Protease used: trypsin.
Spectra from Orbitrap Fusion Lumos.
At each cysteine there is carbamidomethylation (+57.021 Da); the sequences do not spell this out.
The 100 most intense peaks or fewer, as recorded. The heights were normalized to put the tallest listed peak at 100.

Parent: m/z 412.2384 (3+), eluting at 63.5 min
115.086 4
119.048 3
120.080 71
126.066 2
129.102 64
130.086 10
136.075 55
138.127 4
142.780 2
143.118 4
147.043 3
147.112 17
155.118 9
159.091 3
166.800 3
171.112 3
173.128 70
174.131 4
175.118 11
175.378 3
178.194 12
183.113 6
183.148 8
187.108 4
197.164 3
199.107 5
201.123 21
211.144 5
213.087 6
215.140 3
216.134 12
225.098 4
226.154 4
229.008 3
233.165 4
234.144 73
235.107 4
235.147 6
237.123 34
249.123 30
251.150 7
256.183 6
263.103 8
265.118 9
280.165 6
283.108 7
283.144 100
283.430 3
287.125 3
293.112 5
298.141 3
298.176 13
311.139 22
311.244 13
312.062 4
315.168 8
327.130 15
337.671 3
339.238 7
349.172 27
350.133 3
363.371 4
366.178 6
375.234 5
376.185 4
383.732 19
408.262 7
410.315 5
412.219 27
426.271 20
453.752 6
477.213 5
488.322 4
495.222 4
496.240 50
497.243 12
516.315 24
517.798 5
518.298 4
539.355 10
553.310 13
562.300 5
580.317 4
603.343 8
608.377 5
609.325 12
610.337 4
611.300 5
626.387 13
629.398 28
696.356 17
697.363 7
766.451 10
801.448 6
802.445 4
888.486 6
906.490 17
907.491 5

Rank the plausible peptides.
TVKPLSLFDSK
Assignment confidence: 99%

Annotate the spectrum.
  147.11 y1
  234.14 y2
  349.17 y3
  496.24 y4
  609.33 y5
  696.36 y6
  906.49 y8
  453.75 y8²⁺
  517.80 y9²⁺
  201.12 b2
  426.27 b4
  539.36 b5
  626.39 b6
  129.10 y1-H2O
  130.09 y1-NH3
  216.13 y2-H2O
  888.49 y8-H2O
  183.11 b2-H2O
  408.26 b4-H2O
  608.38 b6-H2O
  173.13 a2
  183.15 int. PL-CO
  211.14 int. PL
  226.15 int. KP
  235.11 int. FD-CO
  263.10 int. FD
  280.17 int. PLS-H2O
  298.18 int. PLS
  339.24 int. KPL
  350.13 int. FDS
  376.19 int. LFD
  120.08 imm. F
  174.13 a2 M+1
  235.15 y2 M+1
  497.24 y4 M+1
  518.30 y9²⁺ M+1
  697.36 y6 M+1
  907.49 y8 M+1

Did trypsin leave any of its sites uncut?
Missed cleavages: none.

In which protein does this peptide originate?
Rab3 GTPase-activating protein non-catalytic subunit (RAB3GAP2, Q9H2M9), residues 1175 to 1185.